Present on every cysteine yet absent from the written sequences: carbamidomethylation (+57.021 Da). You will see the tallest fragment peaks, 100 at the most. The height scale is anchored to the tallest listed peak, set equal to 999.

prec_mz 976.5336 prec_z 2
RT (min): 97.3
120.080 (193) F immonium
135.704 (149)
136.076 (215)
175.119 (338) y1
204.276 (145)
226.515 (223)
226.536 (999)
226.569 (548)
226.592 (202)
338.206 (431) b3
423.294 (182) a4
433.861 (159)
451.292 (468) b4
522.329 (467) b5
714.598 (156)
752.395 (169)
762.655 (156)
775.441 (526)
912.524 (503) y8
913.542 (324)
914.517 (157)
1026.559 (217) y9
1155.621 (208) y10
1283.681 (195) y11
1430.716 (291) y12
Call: [Gln->pyro-Glu]-QIILAFQENPINDLGKR
Posterior probability: 0.99
Not ruled out: n/a
Mods: cyclisation to pyroglutamate on the N-terminus
Precursor mass error: -0.0 ppm
Matched intensity: 46%
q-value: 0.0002
Source protein: NAD-binding protein (FOMPIDRAFT_1032157, S8F5J6)
Precursor neutral mass: 1951.053 Da
Order not fixed by the main ion series: Q1-I3, P10-K16

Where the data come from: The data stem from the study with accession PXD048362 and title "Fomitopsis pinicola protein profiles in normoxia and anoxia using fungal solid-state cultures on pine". The analysed material came from Fomitopsis pinicola. Digestion of the proteins employed trypsin. Instrument for these spectra: Orbitrap Exploris 480.